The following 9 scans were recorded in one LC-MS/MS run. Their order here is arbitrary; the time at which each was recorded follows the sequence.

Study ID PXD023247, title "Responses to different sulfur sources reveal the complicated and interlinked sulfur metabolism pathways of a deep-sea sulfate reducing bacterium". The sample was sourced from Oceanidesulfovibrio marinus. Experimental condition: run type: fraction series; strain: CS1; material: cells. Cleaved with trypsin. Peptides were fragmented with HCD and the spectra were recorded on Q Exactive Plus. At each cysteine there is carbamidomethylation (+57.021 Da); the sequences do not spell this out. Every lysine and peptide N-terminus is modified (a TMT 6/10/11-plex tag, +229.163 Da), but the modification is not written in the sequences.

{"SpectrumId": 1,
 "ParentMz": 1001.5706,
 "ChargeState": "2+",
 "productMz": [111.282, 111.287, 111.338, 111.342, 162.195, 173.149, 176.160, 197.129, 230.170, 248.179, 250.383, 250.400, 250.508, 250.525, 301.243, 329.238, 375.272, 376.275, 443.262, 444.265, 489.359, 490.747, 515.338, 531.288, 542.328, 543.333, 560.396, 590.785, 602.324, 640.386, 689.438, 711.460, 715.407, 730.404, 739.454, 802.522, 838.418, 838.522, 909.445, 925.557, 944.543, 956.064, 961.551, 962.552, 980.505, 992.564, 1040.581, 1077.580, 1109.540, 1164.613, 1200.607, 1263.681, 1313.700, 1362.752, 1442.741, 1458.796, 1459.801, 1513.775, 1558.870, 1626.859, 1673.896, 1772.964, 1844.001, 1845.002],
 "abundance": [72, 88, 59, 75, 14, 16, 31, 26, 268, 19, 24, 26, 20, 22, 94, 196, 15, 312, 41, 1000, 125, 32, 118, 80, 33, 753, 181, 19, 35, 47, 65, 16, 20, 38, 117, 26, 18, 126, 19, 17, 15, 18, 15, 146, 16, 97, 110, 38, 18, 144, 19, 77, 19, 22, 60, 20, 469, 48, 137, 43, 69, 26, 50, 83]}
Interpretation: VDVPVVSDCLEALK
Confidence in the match: confident
Fragment matches: {"376.275": "y(1)", "489.359": "y(2)", "560.396": "y(3)", "689.438": "y(4)", "802.522": "y(5)", "962.552": "y(6)", "1077.580": "y(7)", "1164.613": "y(8)", "1263.681": "y(9)", "1362.752": "y(10)", "1459.801": "y(11)", "730.404": "y(11)++", "1558.870": "y(12)", "1673.896": "y(13)", "329.238": "b(1)", "444.265": "b(2)", "543.333": "b(3)", "640.386": "b(4)", "739.454": "b(5)", "838.522": "b(6)", "925.557": "b(7)", "1040.581": "b(8)", "1200.607": "b(9)", "1313.700": "b(10)", "1442.741": "b(11)", "1513.775": "b(12)", "1626.859": "b(13)", "944.543": "y(6)-H2O", "301.243": "a(1)", "515.338": "a(3)", "711.460": "a(5)", "992.564": "prec-H2O++", "197.129": "int(VP)", "230.170": "tag ion"}
Eluted at 51.3 min

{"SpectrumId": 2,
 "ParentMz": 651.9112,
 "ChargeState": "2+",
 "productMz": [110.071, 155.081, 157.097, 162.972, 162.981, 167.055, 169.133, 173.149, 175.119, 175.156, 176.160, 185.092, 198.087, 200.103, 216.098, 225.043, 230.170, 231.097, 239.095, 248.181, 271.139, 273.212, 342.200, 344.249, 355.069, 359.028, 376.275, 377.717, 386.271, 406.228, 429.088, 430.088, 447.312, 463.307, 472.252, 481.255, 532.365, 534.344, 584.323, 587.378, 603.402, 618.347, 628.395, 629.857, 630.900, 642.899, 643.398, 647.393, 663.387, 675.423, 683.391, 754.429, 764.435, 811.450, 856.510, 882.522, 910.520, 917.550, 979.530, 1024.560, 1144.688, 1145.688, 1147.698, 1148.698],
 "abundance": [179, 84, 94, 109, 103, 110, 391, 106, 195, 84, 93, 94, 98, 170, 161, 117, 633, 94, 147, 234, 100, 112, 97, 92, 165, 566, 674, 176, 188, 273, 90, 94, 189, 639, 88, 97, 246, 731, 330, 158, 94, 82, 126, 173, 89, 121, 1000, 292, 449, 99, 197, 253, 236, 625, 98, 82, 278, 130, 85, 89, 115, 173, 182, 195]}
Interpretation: RLEVEAK
Confidence in the match: fairly confident
Fragment matches: {"376.275": "y(1)", "447.312": "y(2)", "675.423": "y(4)", "917.550": "y(6)", "386.271": "b(1)", "628.395": "b(3)", "856.510": "b(5)", "910.520": "b(6)-NH3", "642.899": "prec-H2O++", "643.398": "prec-NH3++", "342.200": "int(LEV)", "230.170": "tag ion"}
Eluted at 19.8 min

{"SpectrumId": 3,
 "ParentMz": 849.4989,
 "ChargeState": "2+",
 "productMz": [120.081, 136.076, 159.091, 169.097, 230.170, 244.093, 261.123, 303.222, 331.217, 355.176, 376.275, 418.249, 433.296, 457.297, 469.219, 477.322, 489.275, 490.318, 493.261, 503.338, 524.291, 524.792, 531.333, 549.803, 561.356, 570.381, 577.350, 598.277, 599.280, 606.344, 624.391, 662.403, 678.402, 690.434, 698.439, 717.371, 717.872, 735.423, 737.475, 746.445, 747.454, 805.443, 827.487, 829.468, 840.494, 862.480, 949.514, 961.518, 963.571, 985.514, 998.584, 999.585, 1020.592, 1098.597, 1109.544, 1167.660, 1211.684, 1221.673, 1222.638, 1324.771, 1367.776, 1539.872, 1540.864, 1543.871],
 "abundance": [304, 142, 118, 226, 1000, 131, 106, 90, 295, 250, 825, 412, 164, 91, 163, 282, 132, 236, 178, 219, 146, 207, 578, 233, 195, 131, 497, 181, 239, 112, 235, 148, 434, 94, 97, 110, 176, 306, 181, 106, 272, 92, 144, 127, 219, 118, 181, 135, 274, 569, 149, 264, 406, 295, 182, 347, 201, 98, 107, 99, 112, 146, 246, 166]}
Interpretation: TSIFGPELFTK
Confidence in the match: confident
Fragment matches: {"376.275": "y(1)", "477.322": "y(2)", "624.391": "y(3)", "737.475": "y(4)", "963.571": "y(6)", "1020.592": "y(7)", "1167.660": "y(8)", "1367.776": "y(10)", "331.217": "b(1)", "418.249": "b(2)", "531.333": "b(3)", "678.402": "b(4)", "735.423": "b(5)", "961.518": "b(7)", "1221.673": "b(9)", "303.222": "a(1)", "503.338": "a(3)", "840.494": "prec-H2O++", "120.081": "immonium F", "230.170": "tag ion"}
Probably mixed in: VQIQDGDILLLCSDGLSNK, 3+, precursor 849.47. Ions: b(2) 457.297, y(2) 490.318, b(3) 570.381, y(3) 577.350, y(4) 690.434, b(4) 698.439, y(5) 747.454, y(6) 862.480, y(7) 949.514, b(7) 985.514, b(8) 1098.597, y(8) 1109.544, b(9) 1211.684, b(10) 1324.771
Eluted at 52.3 min

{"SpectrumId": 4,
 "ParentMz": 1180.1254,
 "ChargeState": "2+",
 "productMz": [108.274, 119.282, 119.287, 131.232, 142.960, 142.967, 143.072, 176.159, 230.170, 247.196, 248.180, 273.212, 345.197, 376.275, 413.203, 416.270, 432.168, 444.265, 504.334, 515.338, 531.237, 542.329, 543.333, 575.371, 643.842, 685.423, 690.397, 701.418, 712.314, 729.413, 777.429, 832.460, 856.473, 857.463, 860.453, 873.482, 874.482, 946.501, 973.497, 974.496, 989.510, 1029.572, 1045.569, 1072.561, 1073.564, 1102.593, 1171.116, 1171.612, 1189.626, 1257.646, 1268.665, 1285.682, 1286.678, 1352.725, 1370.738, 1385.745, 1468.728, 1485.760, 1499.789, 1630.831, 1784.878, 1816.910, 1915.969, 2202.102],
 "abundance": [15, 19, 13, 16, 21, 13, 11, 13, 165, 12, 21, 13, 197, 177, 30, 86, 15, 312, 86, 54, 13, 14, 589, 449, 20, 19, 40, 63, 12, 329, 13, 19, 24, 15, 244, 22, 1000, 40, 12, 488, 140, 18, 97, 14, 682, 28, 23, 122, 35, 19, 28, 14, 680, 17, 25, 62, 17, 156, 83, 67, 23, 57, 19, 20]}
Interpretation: DVVWMNVPSIDPSDAQK
Confidence in the match: confident
Fragment matches: {"376.275": "y(1)", "504.334": "y(2)", "575.371": "y(3)", "690.397": "y(4)", "777.429": "y(5)", "874.482": "y(6)", "989.510": "y(7)", "1102.593": "y(8)", "1189.626": "y(9)", "1286.678": "y(10)", "643.842": "y(10)++", "1385.745": "y(11)", "1499.789": "y(12)", "1630.831": "y(13)", "1816.910": "y(14)", "1915.969": "y(15)", "345.197": "b(1)", "444.265": "b(2)", "543.333": "b(3)", "729.413": "b(4)", "860.453": "b(5)", "974.496": "b(6)", "1073.564": "b(7)", "1257.646": "b(9)", "1370.738": "b(10)", "1485.760": "b(11)", "1784.878": "b(14)", "856.473": "y(6)-H2O", "857.463": "y(6)-NH3", "1268.665": "y(10)-H2O", "1352.725": "b(10)-H2O", "1468.728": "b(11)-NH3", "416.270": "a(2)", "515.338": "a(3)", "701.418": "a(4)", "832.460": "a(5)", "946.501": "a(6)", "1045.569": "a(7)", "1171.116": "prec-H2O++", "1171.612": "prec-NH3++", "413.203": "int(PSID)", "432.168": "int(WMN)", "531.237": "int(VWMN)", "230.170": "tag ion"}
Eluted at 50.1 min

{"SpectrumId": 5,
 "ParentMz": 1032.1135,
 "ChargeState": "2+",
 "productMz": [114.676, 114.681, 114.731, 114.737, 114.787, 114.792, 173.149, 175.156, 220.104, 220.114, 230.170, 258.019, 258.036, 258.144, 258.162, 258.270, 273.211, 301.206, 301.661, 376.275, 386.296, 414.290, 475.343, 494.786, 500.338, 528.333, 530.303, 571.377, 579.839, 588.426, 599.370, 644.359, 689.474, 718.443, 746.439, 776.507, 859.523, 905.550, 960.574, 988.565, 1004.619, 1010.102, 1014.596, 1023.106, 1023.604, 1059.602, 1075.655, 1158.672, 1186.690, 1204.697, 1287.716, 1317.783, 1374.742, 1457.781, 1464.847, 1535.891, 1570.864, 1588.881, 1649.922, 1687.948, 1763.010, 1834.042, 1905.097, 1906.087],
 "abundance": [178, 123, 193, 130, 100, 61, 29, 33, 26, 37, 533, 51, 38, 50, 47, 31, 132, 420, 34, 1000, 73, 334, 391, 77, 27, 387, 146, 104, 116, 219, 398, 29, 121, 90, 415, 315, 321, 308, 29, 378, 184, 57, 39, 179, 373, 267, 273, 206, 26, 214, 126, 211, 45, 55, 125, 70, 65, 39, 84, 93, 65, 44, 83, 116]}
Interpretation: ALNAFLEAVESTLVK
Confidence in the match: confident
Fragment matches: {"376.275": "y(1)", "475.343": "y(2)", "588.426": "y(3)", "689.474": "y(4)", "776.507": "y(5)", "905.550": "y(6)", "1004.619": "y(7)", "1075.655": "y(8)", "1204.697": "y(9)", "1317.783": "y(10)", "1464.847": "y(11)", "1535.891": "y(12)", "1649.922": "y(13)", "1763.010": "y(14)", "301.206": "b(1)", "414.290": "b(2)", "528.333": "b(3)", "599.370": "b(4)", "746.439": "b(5)", "859.523": "b(6)", "988.565": "b(7)", "1059.602": "b(8)", "1158.672": "b(9)", "1287.716": "b(10)", "1374.742": "b(11)", "1588.881": "b(13)", "1687.948": "b(14)", "1186.690": "y(9)-H2O", "1457.781": "b(12)-H2O", "1570.864": "b(13)-H2O", "273.211": "a(1)", "386.296": "a(2)", "500.338": "a(3)", "571.377": "a(4)", "718.443": "a(5)", "960.574": "a(7)", "1023.106": "prec-H2O++", "1023.604": "prec-NH3++", "230.170": "tag ion"}
Eluted at 57.5 min

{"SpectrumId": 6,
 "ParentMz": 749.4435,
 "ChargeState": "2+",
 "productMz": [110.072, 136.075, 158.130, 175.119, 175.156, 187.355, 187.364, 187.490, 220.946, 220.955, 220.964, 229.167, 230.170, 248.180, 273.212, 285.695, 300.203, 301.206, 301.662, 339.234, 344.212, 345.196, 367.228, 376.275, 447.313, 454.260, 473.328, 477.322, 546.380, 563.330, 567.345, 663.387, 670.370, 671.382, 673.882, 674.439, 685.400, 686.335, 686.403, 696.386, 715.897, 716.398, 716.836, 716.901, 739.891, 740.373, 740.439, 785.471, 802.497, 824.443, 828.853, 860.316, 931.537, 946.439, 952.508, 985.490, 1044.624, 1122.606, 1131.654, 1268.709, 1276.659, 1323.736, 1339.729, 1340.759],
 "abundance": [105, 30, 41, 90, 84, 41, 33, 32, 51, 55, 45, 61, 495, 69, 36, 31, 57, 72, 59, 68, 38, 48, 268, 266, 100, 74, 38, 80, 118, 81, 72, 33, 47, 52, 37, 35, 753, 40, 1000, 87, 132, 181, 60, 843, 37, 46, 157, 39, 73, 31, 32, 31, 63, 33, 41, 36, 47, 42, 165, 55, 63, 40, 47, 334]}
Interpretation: HSLEQQGLK
Confidence in the match: confident
Fragment matches: {"376.275": "y(1)", "546.380": "y(3)", "674.439": "y(4)", "802.497": "y(5)", "931.537": "y(6)", "1044.624": "y(7)", "1131.654": "y(8)", "367.228": "b(1)", "454.260": "b(2)", "567.345": "b(3)", "696.386": "b(4)", "824.443": "b(5)", "952.508": "b(6)", "1122.606": "b(8)", "785.471": "y(5)-NH3", "339.234": "a(1)", "740.439": "prec-H2O++", "110.072": "immonium H", "230.170": "tag ion"}
Eluted at 17.0 min

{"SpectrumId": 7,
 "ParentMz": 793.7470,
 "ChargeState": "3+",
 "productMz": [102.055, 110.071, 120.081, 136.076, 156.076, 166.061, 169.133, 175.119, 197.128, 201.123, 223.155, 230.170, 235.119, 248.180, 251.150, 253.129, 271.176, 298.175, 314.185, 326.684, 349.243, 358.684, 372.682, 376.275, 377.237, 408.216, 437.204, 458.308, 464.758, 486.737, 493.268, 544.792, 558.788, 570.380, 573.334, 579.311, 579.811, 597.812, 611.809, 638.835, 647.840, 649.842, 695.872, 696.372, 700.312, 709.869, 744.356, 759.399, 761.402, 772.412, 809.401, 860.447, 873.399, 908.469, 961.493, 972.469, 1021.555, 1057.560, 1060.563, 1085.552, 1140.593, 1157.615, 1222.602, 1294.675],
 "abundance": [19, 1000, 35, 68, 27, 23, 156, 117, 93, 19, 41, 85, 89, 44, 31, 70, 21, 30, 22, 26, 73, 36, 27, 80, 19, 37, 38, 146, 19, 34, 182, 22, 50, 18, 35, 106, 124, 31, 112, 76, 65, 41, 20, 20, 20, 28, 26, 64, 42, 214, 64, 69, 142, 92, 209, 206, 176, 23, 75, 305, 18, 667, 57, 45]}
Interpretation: FM(ox)GYEVLHPVTTGEDAVLR
Confidence in the match: confident
Fragment matches: {"175.119": "y(1)", "458.308": "y(4)", "573.334": "y(5)", "759.399": "y(7)", "860.447": "y(8)", "961.493": "y(9)", "1060.563": "y(10)", "1157.615": "y(11)", "579.311": "y(11)++", "1294.675": "y(12)", "647.840": "y(12)++", "377.237": "b(1)", "744.356": "b(4)", "873.399": "b(5)", "972.469": "b(6)", "1085.552": "b(7)", "1222.602": "b(8)", "611.809": "b(8)++", "709.869": "b(10)++", "271.176": "y(2)-NH3", "1140.593": "y(11)-NH3", "638.835": "y(12)-H2O++", "695.872": "y(13)-NH3++", "809.401": "b(5)-CH4SO", "908.469": "b(6)-CH4SO", "1021.555": "b(7)-CH4SO", "349.243": "a(1)", "1057.560": "a(7)", "772.412": "prec-CH4SO+++", "169.133": "int(PV-CO)", "197.128": "int(PV)", "201.123": "int(VT)", "223.155": "int(LH-CO)", "235.119": "int(HP)", "251.150": "int(LH)", "298.175": "int(PVT)", "102.055": "immonium E", "110.071": "immonium H", "120.081": "immonium F", "136.076": "immonium Y", "230.170": "tag ion", "579.811": "y(11)++ iso1", "696.372": "y(13)-NH3++ iso1"}
Eluted at 42.0 min

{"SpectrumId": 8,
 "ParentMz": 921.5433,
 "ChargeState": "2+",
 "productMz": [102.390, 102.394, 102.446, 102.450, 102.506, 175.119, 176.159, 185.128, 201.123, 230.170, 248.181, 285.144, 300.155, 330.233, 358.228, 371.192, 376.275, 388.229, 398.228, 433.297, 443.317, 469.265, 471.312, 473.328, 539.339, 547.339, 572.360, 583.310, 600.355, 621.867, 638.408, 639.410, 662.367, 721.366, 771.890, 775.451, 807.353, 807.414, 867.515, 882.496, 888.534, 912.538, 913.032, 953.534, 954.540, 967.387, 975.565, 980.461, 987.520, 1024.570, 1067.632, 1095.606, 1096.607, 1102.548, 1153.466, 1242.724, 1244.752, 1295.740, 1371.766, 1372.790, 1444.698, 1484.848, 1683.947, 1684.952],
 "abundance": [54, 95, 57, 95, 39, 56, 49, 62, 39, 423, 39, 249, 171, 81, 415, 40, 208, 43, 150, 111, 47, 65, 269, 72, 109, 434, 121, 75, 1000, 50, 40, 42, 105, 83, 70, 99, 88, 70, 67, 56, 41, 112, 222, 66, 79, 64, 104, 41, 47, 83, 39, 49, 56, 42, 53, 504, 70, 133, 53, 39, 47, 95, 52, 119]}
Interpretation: QLEPGLSIIDNGK
Confidence in the match: confident
Fragment matches: {"376.275": "y(1)", "433.297": "y(2)", "547.339": "y(3)", "662.367": "y(4)", "775.451": "y(5)", "888.534": "y(6)", "975.565": "y(7)", "1242.724": "y(10)", "621.867": "y(10)++", "1371.766": "y(11)", "1484.848": "y(12)", "358.228": "b(1)", "471.312": "b(2)", "600.355": "b(3)", "867.515": "b(6)", "954.540": "b(7)", "1067.632": "b(8)", "1295.740": "b(10)", "330.233": "a(1)", "443.317": "a(2)", "572.360": "a(3)", "912.538": "prec-H2O++", "913.032": "prec-NH3++", "201.123": "int(LS)", "230.170": "tag ion"}
Eluted at 44.0 min

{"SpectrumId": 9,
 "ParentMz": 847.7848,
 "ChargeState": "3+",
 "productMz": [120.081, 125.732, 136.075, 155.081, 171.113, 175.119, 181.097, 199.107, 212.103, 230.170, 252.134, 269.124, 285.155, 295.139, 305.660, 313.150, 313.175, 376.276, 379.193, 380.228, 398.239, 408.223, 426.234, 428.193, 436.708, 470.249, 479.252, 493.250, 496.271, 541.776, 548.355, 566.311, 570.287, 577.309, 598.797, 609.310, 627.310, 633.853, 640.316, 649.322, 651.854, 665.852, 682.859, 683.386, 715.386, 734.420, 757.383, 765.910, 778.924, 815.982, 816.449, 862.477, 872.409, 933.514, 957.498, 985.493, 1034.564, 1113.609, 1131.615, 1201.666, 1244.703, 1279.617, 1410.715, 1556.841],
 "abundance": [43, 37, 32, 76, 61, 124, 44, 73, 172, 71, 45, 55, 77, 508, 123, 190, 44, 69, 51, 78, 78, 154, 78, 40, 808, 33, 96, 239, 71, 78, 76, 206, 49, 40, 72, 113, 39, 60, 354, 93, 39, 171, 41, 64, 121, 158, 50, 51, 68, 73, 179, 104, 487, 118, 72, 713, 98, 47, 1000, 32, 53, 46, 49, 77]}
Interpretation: EHNFDLPGGTLPTAQGEFLIR
Confidence in the match: confident
Fragment matches: {"175.119": "y(1)", "548.355": "y(4)", "734.420": "y(6)", "862.477": "y(7)", "933.514": "y(8)", "1034.564": "y(9)", "1131.615": "y(10)", "566.311": "y(10)++", "1244.703": "y(11)", "1556.841": "y(15)", "778.924": "y(15)++", "496.271": "b(2)", "305.660": "b(3)++", "757.383": "b(4)", "379.193": "b(4)++", "872.409": "b(5)", "436.708": "b(5)++", "985.493": "b(6)", "493.250": "b(6)++", "541.776": "b(7)++", "570.287": "b(8)++", "598.797": "b(9)++", "649.322": "b(10)++", "1410.715": "b(11)", "1113.609": "y(10)-H2O", "428.193": "b(5)-NH3++", "1279.617": "b(10)-H2O", "640.316": "b(10)-H2O++", "957.498": "a(6)", "155.081": "int(PG)", "171.113": "int(PT-CO)", "181.097": "int(PT-H2O)", "199.107": "int(PT)", "212.103": "int(PGG)", "313.150": "int(PGGT)", "426.234": "int(PGGTL)", "120.081": "immonium F", "230.170": "tag ion"}
Eluted at 46.7 min